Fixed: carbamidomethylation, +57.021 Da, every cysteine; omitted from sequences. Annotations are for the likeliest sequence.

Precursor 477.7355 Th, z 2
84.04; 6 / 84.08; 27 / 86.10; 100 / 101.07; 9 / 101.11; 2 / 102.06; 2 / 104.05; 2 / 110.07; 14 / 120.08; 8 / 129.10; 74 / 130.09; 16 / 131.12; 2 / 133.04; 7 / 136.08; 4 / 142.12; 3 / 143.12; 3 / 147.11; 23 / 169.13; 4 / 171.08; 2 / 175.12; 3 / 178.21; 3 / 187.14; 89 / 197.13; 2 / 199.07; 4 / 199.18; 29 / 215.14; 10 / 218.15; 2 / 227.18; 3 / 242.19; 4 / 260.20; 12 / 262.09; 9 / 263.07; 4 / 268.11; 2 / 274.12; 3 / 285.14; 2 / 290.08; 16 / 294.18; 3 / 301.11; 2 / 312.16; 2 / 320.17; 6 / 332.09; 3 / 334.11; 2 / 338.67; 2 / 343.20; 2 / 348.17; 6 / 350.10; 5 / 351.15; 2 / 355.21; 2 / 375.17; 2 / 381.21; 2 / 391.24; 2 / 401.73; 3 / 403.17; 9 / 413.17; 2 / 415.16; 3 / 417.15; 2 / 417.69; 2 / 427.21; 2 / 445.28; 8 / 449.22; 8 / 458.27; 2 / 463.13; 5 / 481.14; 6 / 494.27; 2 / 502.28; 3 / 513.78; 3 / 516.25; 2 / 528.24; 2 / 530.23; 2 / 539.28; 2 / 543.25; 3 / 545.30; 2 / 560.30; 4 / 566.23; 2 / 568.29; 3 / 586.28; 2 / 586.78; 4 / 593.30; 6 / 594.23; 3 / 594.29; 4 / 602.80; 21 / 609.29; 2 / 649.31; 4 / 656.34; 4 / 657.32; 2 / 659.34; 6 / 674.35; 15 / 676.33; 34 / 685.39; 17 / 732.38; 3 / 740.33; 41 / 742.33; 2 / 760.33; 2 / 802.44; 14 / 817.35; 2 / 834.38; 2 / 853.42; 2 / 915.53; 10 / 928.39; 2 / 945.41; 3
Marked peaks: 84.08 is Imm-K-NH3 | 86.10 is Imm-L/I | 101.11 is Imm-K | 104.05 is Imm-M | 129.10 is y1-H2O | 130.09 is y1-NH3 | 147.11 is y1 | 187.14 is a2 | 197.13 is b2-H2O | 215.14 is b2 | 242.19 is y2-H2O | 260.20 is y2 | 332.09 is int DSM[Oxidation]-H2O | 334.11 is int MDS | 350.10 is int DSM[Oxidation] | 427.21 is y7^2 | 481.14 is int MDSM[Oxidation] | 494.27 is y4 | 530.23 is b5-H2O | 545.30 is y5-CH4SO | 609.29 is y5 | 676.33 is y6-CH4SO | 740.33 is y6 | 853.42 is y7
Match: TIMDSM[Oxidation]IK (low); alternatively TIM[Oxidation]DSMIK (low)
Observed mass: 953.456 Da

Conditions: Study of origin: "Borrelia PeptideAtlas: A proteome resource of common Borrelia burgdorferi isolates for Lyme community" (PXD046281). Organism of origin: Borreliella burgdorferi. Conditions of this sample: run type: fraction series; strain: B31-5A4; extract: total proteome, high pH reversed-phase fractionation; fraction: fraction 2.